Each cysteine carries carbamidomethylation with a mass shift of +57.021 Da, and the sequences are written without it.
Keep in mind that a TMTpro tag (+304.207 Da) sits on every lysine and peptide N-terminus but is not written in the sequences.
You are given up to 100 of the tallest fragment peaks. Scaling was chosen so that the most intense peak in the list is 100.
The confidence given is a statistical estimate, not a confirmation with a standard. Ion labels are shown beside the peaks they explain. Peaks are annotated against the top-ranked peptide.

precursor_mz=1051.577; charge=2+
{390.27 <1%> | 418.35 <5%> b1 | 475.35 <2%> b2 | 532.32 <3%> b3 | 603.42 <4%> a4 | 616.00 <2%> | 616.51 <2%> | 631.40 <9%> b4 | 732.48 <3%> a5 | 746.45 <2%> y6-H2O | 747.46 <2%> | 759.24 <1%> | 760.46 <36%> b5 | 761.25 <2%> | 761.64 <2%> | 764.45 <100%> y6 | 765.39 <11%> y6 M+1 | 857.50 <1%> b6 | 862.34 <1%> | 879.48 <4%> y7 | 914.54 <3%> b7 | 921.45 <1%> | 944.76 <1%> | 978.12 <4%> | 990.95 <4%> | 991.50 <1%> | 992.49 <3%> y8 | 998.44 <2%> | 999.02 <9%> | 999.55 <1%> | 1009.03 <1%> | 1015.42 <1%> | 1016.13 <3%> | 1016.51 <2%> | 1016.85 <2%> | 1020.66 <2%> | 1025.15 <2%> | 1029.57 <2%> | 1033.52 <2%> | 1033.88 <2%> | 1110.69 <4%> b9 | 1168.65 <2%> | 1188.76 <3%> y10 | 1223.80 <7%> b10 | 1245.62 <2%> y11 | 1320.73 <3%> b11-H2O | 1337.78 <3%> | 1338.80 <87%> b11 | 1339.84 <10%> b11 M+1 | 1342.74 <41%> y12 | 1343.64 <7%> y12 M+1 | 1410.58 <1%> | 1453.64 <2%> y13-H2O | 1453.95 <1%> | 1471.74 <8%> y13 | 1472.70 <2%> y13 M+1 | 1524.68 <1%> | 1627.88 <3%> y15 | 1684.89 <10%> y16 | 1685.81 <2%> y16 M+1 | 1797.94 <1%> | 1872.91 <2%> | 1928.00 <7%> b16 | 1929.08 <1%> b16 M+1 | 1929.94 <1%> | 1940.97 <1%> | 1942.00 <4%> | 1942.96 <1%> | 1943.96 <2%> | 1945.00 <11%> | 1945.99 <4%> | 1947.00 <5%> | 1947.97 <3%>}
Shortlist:
1. LGGVEPGPVIDPYTIDR - 0.99
Mods: only the fixed ones
Theoretical neutral mass: 2101.1380 Da
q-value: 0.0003
Protein match: Putative DNA polymerase III epsilon subunit (KY5_6315, A0A291QIQ6)
Position in protein: 123-139
Organism: Streptomyces formicae

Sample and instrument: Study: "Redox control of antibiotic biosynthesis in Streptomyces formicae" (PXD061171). Source organism: Streptomyces formicae. The sample: material: whole-cell biomass; medium: SFM agar; time: 5 days growth. Cleavage enzyme: trypsin. Acquisition: CID on Orbitrap Eclipse. Fragment m/z values are accurate only to about 0.5.